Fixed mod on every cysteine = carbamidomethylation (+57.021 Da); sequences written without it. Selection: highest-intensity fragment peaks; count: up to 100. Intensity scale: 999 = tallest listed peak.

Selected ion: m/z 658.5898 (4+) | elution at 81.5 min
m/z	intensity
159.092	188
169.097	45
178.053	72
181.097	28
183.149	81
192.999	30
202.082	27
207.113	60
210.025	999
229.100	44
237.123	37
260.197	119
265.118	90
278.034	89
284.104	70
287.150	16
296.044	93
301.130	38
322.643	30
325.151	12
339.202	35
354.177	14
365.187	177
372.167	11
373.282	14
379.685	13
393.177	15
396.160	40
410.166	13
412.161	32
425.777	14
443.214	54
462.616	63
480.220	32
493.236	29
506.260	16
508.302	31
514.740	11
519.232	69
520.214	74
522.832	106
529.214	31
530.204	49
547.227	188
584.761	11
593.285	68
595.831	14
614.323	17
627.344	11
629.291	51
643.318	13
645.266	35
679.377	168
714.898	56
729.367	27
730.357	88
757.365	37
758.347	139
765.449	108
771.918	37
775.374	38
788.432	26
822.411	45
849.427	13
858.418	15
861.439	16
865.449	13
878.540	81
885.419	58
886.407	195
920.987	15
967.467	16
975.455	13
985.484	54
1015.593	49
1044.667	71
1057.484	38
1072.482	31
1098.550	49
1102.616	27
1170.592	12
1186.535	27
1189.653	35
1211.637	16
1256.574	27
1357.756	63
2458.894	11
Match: QPDSHPIQWNAPASSHITQYILK, confident
PTMs: none | Precursor error: +2.3 ppm | Explained intensity: 40% | Backbone bonds with an ion: 11 of 22 | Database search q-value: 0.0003 | Measured neutral mass: 2630.330 Da | Stretches of unproven order: Q1-I7, Q8-W9, P12-A13, T18-Y20, L22-K23
Peak identities: 260.197 y2, 373.282 y3, 765.449 y6, 878.540 y7, 1015.593 y8, 508.302 y8^2+, 339.202 y8^3+, 1102.616 y9, 1189.653 y10, 1357.756 y12, 679.377 y12^2+, 714.898 y13^2+, 771.918 y14^2+, 775.374 b7, 410.166 b4-H2O, 547.227 b5-H2O, 645.266 b6-NH3, 322.643 b6-H2O^2+, 757.365 b7-H2O, 758.347 b7-NH3, 885.419 b8-H2O, 886.407 b8-NH3, 443.214 b8-H2O^2+, 1072.482 b9-NH3, 1186.535 b10-NH3, 593.285 b10-H2O^2+, 1256.574 b11-H2O, 629.291 b11-NH3^2+, 975.455 b18-H2O^2+, 354.177 int(NAPA), 372.167 int(WNA), 393.177 int(TQY), 480.220 int(PASSH), 506.260 int(ITQY), 159.092 Imm-W

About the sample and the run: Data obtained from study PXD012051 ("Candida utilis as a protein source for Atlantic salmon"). The sample originates from Salmo salar. The protease used was trypsin. Tandem mass spectra were obtained on Q Exactive.